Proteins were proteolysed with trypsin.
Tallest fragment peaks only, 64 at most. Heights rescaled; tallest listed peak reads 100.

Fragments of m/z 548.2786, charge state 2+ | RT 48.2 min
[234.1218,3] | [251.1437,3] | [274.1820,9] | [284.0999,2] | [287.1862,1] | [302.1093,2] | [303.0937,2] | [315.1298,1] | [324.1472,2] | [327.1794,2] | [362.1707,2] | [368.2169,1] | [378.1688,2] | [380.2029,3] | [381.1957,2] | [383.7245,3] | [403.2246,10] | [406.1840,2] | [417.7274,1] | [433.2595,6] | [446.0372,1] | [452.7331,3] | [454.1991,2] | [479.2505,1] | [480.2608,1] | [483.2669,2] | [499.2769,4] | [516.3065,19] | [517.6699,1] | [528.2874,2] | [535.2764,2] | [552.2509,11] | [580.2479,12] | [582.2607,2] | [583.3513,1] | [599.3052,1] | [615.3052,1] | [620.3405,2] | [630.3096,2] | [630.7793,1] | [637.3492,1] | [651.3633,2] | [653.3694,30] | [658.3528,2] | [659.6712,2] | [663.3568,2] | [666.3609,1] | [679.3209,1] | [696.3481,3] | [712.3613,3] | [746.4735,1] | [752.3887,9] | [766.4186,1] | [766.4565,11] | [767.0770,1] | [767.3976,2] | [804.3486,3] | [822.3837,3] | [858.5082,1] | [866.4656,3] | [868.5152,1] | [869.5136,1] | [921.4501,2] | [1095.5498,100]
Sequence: C(pyrocam)SVLHLEVR
Confidence: likely
Neutral mass: 1094.543 Da
Ion assignments:
m/z 1095.5498: precursor
m/z 653.3694: y5
m/z 516.3065: y4
m/z 580.2479: b5
m/z 766.4565: y6
m/z 552.2509: a5
m/z 403.2246: y3
m/z 274.1820: y2
m/z 433.2595: y7++
m/z 499.2769: y4-NH3
m/z 383.7245: y6++
m/z 804.3486: b7-H2O
m/z 822.3837: b7
m/z 921.4501: b8
m/z 302.1093: a3